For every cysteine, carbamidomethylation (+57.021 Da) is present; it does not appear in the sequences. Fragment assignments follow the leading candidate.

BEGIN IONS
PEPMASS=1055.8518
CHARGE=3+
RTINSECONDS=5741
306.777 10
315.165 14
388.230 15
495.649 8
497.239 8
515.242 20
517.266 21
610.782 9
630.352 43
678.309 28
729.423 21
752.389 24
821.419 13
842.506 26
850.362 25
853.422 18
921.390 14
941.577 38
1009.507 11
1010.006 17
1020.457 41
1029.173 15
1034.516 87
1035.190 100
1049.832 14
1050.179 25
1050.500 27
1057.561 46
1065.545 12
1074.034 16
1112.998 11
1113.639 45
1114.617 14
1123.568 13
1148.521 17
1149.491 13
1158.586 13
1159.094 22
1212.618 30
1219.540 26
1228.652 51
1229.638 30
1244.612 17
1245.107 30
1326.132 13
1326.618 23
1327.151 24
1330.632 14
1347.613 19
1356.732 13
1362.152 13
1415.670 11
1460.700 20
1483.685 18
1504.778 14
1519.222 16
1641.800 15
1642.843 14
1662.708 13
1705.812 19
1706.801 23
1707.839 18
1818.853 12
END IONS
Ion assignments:
  1034.516 precursor-CH4SO+++
  1228.652 y11
  1113.639 y10
  630.352 y5
  1020.457 b10
  941.577 y8
  1245.107 y23++ M+1
  1212.618 y23-CH4SO++
  678.309 b6
  842.506 y7
  1219.540 b12
  850.362 b8
  1050.179 precursor-NH3+++
  752.389 y13++
  1706.801 y15 M+1
  1159.094 y21++ M+1
  729.423 y6
  517.266 y4
  515.242 b5
  1460.700 b14
  1705.812 y15
  1347.613 b13
  853.422 y15++
  1483.685 y27++
  1010.006 y18++ M+1
  1244.612 y23++
  1148.521 b11
  1519.222 y28++
  388.230 y3
  921.390 b9
  315.165 b3
  1049.832 precursor-H2O+++
  1158.586 y21++
  821.419 y15-CH4SO++
  1356.732 y12
  1326.132 y24++
  1009.507 y18++
  1112.998 b21++
  497.239 b5-H2O
Assignment: KADEAYGDAVQAQISDM[+15.9949]KDGDVLVLENVR, 99%
Modified residues: oxidation on M17
Elemental formula: C133H217N37O50S
Intensity explained: 66%
Cleavages seen: 22 of 28
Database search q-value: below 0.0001
Source protein: Phosphoglycerate kinase (pgk, A0ABM5M189)
Position in protein: 90-118
Observed mass: 3164.534 Da
Residues whose order the peaks leave open: E4-A5, G7-D8, S15-D16, G20-D21, N27-R29

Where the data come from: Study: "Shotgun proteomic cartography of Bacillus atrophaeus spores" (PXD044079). Source species: Bacillus atrophaeus ATCC 9372. Sample conditions: strain: ATCC 9372; material: spores; extract: SDS-PAGE single band, trypsin digest. Digestion of the proteins employed trypsin. Instrument = Q Exactive HF.